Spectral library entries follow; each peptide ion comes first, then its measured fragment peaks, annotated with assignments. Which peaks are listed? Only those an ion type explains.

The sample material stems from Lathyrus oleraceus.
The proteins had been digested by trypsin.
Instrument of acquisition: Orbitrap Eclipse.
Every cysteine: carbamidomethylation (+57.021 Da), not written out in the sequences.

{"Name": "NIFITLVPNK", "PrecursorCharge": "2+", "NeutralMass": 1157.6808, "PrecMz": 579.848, "MZ": [200.139, 358.209, 120.081, 931.561, 671.409, 457.279, 228.134, 375.203, 86.096, 129.102, 261.158, 212.103, 475.294, 147.113, 341.182, 362.208, 340.198, 215.139, 310.213, 344.197, 570.359, 187.144, 84.080, 197.128, 130.086], "rel_int": [100, 89, 40, 37, 26, 25, 23, 21, 17, 15, 9, 8, 8, 7, 7, 6, 6, 6, 6, 5, 5, 4, 4, 4, 3], "annotation": ["a2", "y3", "imm. F", "y8", "y6", "y4", "b2", "b3", "imm. L/I", "y1-H2O", "y2", "int. PN", "int. IFIT", "y1", "y3-NH3", "int. FIT", "y3-H2O", "int. IT", "int. LVP", "int. FIT-H2O", "y5", "int. IT-CO", "imm. K-NH3", "int. VP", "y1-NH3"]}
Match confidence: firm, 99%

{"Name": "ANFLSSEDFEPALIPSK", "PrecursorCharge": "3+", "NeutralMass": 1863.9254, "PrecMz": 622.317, "MZ": [331.197, 725.455, 363.232, 120.080, 333.156, 282.181, 186.087, 444.282, 395.265, 628.403, 169.097, 557.366, 864.372, 234.145, 169.060, 141.102, 419.141, 147.112, 446.240, 235.108, 277.118, 332.109, 129.102, 854.495, 233.164, 313.188, 533.270, 392.145, 994.422, 130.086, 847.353, 261.159, 1011.434, 263.103, 418.245, 185.092, 836.483, 249.123, 846.366, 201.124, 516.249, 375.204, 217.081, 1116.600], "rel_int": [100, 76, 49, 49, 34, 30, 22, 16, 16, 15, 12, 11, 11, 9, 9, 9, 8, 8, 8, 8, 7, 6, 6, 5, 5, 5, 5, 4, 4, 4, 4, 3, 3, 3, 3, 3, 3, 3, 3, 2, 2, 2, 2, 2], "annotation": ["y3", "y7", "y7++", "imm. F", "b3", "int. PAL", "b2", "y4", "int. PALI", "y6", "int. PA", "y5", "b8", "y2", "b2-NH3", "int. PA-CO", "int. SSED", "y1", "b4", "int. DF-CO", "int. FE", "int. SED", "y1-H2O", "y8", "int. FL-CO", "y3-H2O", "b5", "int. EDF", "b9-NH3", "y1-NH3", "b8-NH3", "int. FL", "b9", "int. DF", "a4", "int. PS", "y8-H2O", "int. FE-CO", "b8-H2O", "int. LS", "b5-NH3", "int. NFL", "int. SE", "y10"]}
Match confidence: firm, 99%